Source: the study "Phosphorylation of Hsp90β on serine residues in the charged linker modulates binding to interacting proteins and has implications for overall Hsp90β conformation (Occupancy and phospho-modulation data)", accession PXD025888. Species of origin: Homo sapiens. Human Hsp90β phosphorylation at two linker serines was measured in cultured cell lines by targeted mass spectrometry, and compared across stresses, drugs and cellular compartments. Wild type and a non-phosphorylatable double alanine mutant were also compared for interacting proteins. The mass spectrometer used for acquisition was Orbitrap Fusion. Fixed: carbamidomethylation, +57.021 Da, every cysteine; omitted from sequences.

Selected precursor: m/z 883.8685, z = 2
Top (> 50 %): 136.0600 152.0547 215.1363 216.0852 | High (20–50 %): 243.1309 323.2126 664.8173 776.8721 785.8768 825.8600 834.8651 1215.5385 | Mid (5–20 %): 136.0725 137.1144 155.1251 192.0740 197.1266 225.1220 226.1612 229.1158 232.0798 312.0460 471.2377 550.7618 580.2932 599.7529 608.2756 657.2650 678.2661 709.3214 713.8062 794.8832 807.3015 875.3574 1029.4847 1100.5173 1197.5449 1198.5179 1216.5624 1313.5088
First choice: EIIDAS[+79.9663]DK[+8.0142]EGMS[+79.9663]PAK[+8.0142]
Reliability: 99%
Also possible: none found
Molecular formula: C54[13C]12H113N13[15N]4O32P2S; Monoisotopic mass: 1765.7217 Da; Mass error: +0.4 ppm; Cleavages seen: 7 of 14; Source protein: Serine/threonine-protein kinase PRP4 homolog (PRP4K, Q13523); Organism: Homo sapiens; Order taken from the database: E1-I2, I3-D4, A5-K8, G10-S12
Peak assignments:
215.1363 → a2
243.1309 → b2
323.2126 → y3
834.8651 → precursor-H3PO4 2+
599.7529 → y11-H3PO4 2+
713.8062 → y13-H3PO4 2+
580.2932 → y6-H3PO4
657.2650 → y12-H3PO4 2+
137.1144 → y1-H2O
678.2661 → y6
225.1220 → b2-H2O
155.1251 → y1
226.1612 → y2
471.2377 → b4
807.3015 → y7